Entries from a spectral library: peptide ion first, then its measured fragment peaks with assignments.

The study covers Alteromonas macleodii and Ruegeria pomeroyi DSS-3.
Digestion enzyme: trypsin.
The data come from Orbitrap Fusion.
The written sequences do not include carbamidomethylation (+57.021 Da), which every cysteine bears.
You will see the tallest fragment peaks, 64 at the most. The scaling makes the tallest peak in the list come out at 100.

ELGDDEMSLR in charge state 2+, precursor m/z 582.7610
mass_to_charge:922.388; intensity:100.0; ion:y8
mass_to_charge:215.139; intensity:99.5; ion:a2
mass_to_charge:175.119; intensity:57.8; ion:y1
mass_to_charge:197.128; intensity:52.8
mass_to_charge:506.276; intensity:52.3; ion:y4
mass_to_charge:750.344; intensity:49.3; ion:y6
mass_to_charge:375.234; intensity:42.7; ion:y3
mass_to_charge:635.316; intensity:40.4; ion:y5
mass_to_charge:225.123; intensity:40.0; ion:b2-H2O
mass_to_charge:171.112; intensity:20.9; ion:internal LG
mass_to_charge:288.081; intensity:15.5; ion:internal GDD
mass_to_charge:288.203; intensity:15.2; ion:y2
mass_to_charge:243.133; intensity:15.0; ion:b2
mass_to_charge:790.423; intensity:14.8
mass_to_charge:865.369; intensity:13.9; ion:y7
mass_to_charge:617.306; intensity:12.5; ion:y5-H2O
mass_to_charge:173.055; intensity:12.5; ion:internal GD
mass_to_charge:569.374; intensity:11.1
mass_to_charge:201.123; intensity:11.1; ion:internal SL
mass_to_charge:158.092; intensity:11.1; ion:y1-NH3
mass_to_charge:444.741; intensity:10.7
mass_to_charge:444.240; intensity:10.7
mass_to_charge:351.166; intensity:10.7
mass_to_charge:442.276; intensity:10.0
mass_to_charge:245.076; intensity:9.9; ion:internal DE
mass_to_charge:864.416; intensity:9.1
mass_to_charge:246.155; intensity:8.7
mass_to_charge:895.404; intensity:8.7
mass_to_charge:996.453; intensity:8.4
mass_to_charge:185.164; intensity:8.4
mass_to_charge:748.337; intensity:8.3
mass_to_charge:749.387; intensity:8.0
mass_to_charge:217.082; intensity:8.0; ion:internal DE-CO
mass_to_charge:512.196; intensity:8.0; ion:b5-H2O
mass_to_charge:155.081; intensity:7.7
mass_to_charge:271.176; intensity:7.6; ion:y2-NH3
mass_to_charge:173.128; intensity:5.1; ion:internal SL-CO
mass_to_charge:262.150; intensity:5.0
mass_to_charge:249.123; intensity:4.9
mass_to_charge:283.140; intensity:4.8
mass_to_charge:732.331; intensity:4.7; ion:y6-H2O
mass_to_charge:887.476; intensity:4.6
mass_to_charge:157.133; intensity:4.6
mass_to_charge:159.076; intensity:4.6
mass_to_charge:763.379; intensity:4.3
mass_to_charge:187.071; intensity:4.2
mass_to_charge:904.385; intensity:4.2; ion:y8-H2O
mass_to_charge:187.143; intensity:4.2
mass_to_charge:170.117; intensity:4.1
mass_to_charge:183.112; intensity:4.1; ion:internal SL-H2O
mass_to_charge:409.219; intensity:4.1
mass_to_charge:204.134; intensity:4.0
mass_to_charge:924.402; intensity:4.0
mass_to_charge:678.356; intensity:3.7
mass_to_charge:389.076; intensity:3.6
mass_to_charge:212.102; intensity:3.6
mass_to_charge:951.440; intensity:3.6
mass_to_charge:723.371; intensity:3.4
mass_to_charge:733.409; intensity:3.4
mass_to_charge:255.146; intensity:3.3
mass_to_charge:201.087; intensity:3.3
mass_to_charge:397.170; intensity:3.3; ion:b4-H2O
mass_to_charge:215.103; intensity:3.2
mass_to_charge:231.060; intensity:3.2; ion:internal DD
Est. probability: 99%

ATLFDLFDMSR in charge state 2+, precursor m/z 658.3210
mass_to_charge:883.397; intensity:100.0; ion:y7
mass_to_charge:1030.461; intensity:94.1; ion:y8
mass_to_charge:768.367; intensity:80.7; ion:y6
mass_to_charge:268.165; intensity:73.8; ion:b3-H2O
mass_to_charge:393.190; intensity:61.3; ion:y3
mass_to_charge:175.119; intensity:57.5; ion:y1
mass_to_charge:655.286; intensity:48.8; ion:y5
mass_to_charge:173.092; intensity:36.3; ion:b2
mass_to_charge:233.164; intensity:35.2; ion:internal LF-CO
mass_to_charge:183.149; intensity:31.4
mass_to_charge:892.483; intensity:28.2
mass_to_charge:376.185; intensity:27.7; ion:internal LFD
mass_to_charge:508.217; intensity:25.3; ion:y4
mass_to_charge:187.144; intensity:24.4; ion:internal TL-CO
mass_to_charge:211.144; intensity:23.1
mass_to_charge:1143.547; intensity:22.5; ion:y9
mass_to_charge:185.128; intensity:22.3
mass_to_charge:155.081; intensity:21.2; ion:b2-H2O
mass_to_charge:923.484; intensity:19.4
mass_to_charge:482.223; intensity:19.1
mass_to_charge:201.123; intensity:18.7; ion:internal DL-CO
mass_to_charge:1103.635; intensity:18.2
mass_to_charge:254.149; intensity:18.2
mass_to_charge:185.164; intensity:18.2
mass_to_charge:251.121; intensity:17.0
mass_to_charge:286.175; intensity:16.2; ion:b3
mass_to_charge:261.160; intensity:10.7; ion:internal LF
mass_to_charge:157.133; intensity:10.4
mass_to_charge:703.354; intensity:10.2
mass_to_charge:159.091; intensity:10.0
mass_to_charge:171.113; intensity:10.0
mass_to_charge:1102.622; intensity:9.9
mass_to_charge:245.124; intensity:9.8; ion:y2-NH3
mass_to_charge:260.197; intensity:9.7
mass_to_charge:1005.563; intensity:9.4
mass_to_charge:1096.495; intensity:9.1
mass_to_charge:229.117; intensity:9.1; ion:internal DL
mass_to_charge:187.108; intensity:9.1
mass_to_charge:922.474; intensity:9.0
mass_to_charge:215.138; intensity:8.9; ion:internal TL
mass_to_charge:263.102; intensity:8.9; ion:internal FD
mass_to_charge:556.285; intensity:8.8
mass_to_charge:834.396; intensity:8.8
mass_to_charge:692.409; intensity:8.6
mass_to_charge:282.145; intensity:8.5
mass_to_charge:402.274; intensity:8.0
mass_to_charge:905.432; intensity:7.9; ion:b8-H2O
mass_to_charge:235.107; intensity:7.7; ion:internal FD-CO
mass_to_charge:551.818; intensity:7.7
mass_to_charge:282.182; intensity:7.4
mass_to_charge:159.112; intensity:7.2
mass_to_charge:586.391; intensity:7.1
mass_to_charge:279.116; intensity:7.1
mass_to_charge:828.516; intensity:7.0
mass_to_charge:821.459; intensity:6.8
mass_to_charge:242.149; intensity:6.3
mass_to_charge:515.355; intensity:6.2
mass_to_charge:199.180; intensity:6.1
mass_to_charge:213.159; intensity:6.0
mass_to_charge:256.165; intensity:5.9
mass_to_charge:331.233; intensity:5.9
mass_to_charge:217.134; intensity:5.8
mass_to_charge:243.133; intensity:5.7
mass_to_charge:158.092; intensity:5.7; ion:y1-NH3
Est. probability: 99%